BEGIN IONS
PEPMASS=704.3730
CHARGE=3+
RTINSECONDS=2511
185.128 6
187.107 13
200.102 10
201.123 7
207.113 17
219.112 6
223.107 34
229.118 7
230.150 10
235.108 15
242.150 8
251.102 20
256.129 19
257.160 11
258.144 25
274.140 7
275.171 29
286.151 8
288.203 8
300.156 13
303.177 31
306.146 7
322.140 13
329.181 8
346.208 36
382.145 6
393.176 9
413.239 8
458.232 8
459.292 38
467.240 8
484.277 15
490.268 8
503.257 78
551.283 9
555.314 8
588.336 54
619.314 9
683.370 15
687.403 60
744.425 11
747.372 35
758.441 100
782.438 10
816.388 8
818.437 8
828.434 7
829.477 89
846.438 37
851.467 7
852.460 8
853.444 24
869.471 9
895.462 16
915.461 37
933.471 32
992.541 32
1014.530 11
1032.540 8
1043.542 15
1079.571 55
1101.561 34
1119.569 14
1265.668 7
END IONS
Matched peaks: 185.128 [internal LA] | 187.107 [internal VS] | 200.102 [internal AQ] | 201.123 [internal VE-28] | 207.113 [internal YA-28] | 223.107 [internal SY-28] | 229.118 [internal VE] | 230.150 [b2] | 235.108 [internal YA] | 242.150 [internal AAV] | 251.102 [internal SY] | 256.129 [internal SVS-18] | 257.160 [y2-18] | 258.144 [y2-17] | 274.140 [internal SVS] | 275.171 [y2] | 300.156 [internal AVE] | 306.146 [internal YAA] | 322.140 [internal SYA] | 329.181 [y3-17] | 346.208 [y3] | 393.176 [internal SYAA] | 413.239 [internal AVEL] | 458.232 [b9-18^2] | 459.292 [y4] | 467.240 [b9^2] | 490.268 [b4] | 551.283 [b11-18^2] | 555.314 [b5-64] | 588.336 [y5] | 619.314 [b5] | 683.370 [b7-64] | 687.403 [y6] | 747.372 [b7] | 758.441 [y7] | 782.438 [b8-64] | 828.434 [b8-18] | 829.477 [y8] | 846.438 [b8] | 869.471 [b9-64] | 915.461 [b9-18] | 933.471 [b9] | 992.541 [y9] | 1014.530 [b10-18] | 1032.540 [b10] | 1079.571 [y10] | 1101.561 [b11-18] | 1119.569 [b11] | 1265.668 [y12]
Candidate: TKLM[Oxidation]EGAVSVSYAAVELAQK, probability 0.99
PTMs: oxidation on M4; Matched intensity: 81%; Protein: Glutamyl-tRNA reductase (hemA, Q93ST4); Location: 156-175; Taxon: Chlorobaculum tepidum; Residues whose order the peaks leave open: T1-K2, L3-M4, G6-A7, Q19-K20

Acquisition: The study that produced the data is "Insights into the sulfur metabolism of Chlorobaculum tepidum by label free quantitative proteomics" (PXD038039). Origin (species): Chlorobaculum tepidum TLS. Conditions of this sample: material: extracellular sulfur globules; time: 40 hours post incubation. The sample was digested using trypsin. Fragmentation mode: HCD.